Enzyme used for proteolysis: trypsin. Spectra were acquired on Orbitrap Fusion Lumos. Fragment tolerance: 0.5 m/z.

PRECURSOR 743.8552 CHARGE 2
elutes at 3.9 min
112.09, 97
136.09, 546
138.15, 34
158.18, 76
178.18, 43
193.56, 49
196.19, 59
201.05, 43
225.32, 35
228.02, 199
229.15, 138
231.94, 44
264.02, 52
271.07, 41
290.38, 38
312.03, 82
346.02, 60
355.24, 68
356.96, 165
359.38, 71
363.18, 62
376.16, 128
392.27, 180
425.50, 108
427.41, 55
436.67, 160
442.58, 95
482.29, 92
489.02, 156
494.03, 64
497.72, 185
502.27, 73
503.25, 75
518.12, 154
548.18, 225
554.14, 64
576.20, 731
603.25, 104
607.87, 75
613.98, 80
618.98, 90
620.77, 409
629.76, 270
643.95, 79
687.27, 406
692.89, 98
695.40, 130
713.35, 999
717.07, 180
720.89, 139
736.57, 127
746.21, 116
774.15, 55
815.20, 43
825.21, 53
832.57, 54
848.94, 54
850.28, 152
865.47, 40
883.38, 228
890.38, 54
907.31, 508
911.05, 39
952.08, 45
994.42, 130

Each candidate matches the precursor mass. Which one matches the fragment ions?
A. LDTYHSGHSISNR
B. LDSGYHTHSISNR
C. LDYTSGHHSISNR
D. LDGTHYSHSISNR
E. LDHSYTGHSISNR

Candidate C. Matched b and y ions by option: 14 for A, 10 for B, 17 for C, 11 for D and 14 for E.

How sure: 99%
What each peak is:
Imm-Y	136.09
y1-NH3	158.18
a2	201.05
y2-H2O	271.07
y3	376.16
b3	392.27
y4	489.02
y9++	497.72
y10++	548.18
y5	576.20
y11-H2O++	620.77
y11++	629.76
y12++	687.27
y6-H2O	695.40
y6	713.35
b7	774.15
y7	850.28
a8	883.38
y8-NH3	890.38
y8	907.31
y9	994.42